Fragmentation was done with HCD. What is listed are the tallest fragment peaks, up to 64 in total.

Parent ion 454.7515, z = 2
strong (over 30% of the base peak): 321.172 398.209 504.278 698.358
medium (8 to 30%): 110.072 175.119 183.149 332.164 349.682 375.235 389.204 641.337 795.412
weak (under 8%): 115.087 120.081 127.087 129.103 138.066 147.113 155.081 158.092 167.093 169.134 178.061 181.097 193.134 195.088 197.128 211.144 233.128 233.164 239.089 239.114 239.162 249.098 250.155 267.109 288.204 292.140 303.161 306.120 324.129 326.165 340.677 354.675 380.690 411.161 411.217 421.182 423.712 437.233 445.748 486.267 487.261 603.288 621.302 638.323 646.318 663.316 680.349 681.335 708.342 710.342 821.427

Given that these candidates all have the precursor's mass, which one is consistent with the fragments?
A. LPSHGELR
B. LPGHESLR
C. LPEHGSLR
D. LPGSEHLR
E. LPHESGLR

B
Matched b and y ions: 8 for A, 12 for B, 9 for C, 10 for D and 8 for E.

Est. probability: 0.99
Ion assignments: [(110.07, "imm(H)"), (127.09, "int(PG-CO)"), (155.08, "int(PG)"), (158.09, "y1-NH3"), (167.09, "int(GH-CO)"), (175.12, "y1"), (183.15, "a2"), (193.13, "b2-H2O"), (195.09, "int(GH)"), (211.14, "b2"), (239.11, "int(HE-CO)"), (249.10, "int(HE-H2O)"), (250.16, "b3-H2O"), (267.11, "int(HE)"), (288.20, "y2"), (292.14, "int(PGH)"), (306.12, "int(GHE-H2O)"), (321.17, "y5++"), (324.13, "int(GHE)"), (340.68, "y6-H2O++"), (349.68, "y6++"), (375.24, "y3"), (389.20, "y7-H2O++"), (398.21, "y7++"), (411.16, "int(GHES)"), (421.18, "int(PGHE)"), (445.75, "parent-H2O++"), (486.27, "y4-H2O"), (504.28, "y4"), (603.29, "b6-H2O"), (621.30, "b6"), (641.34, "y5"), (680.35, "y6-H2O"), (681.34, "y6-NH3"), (698.36, "y6"), (795.41, "y7")]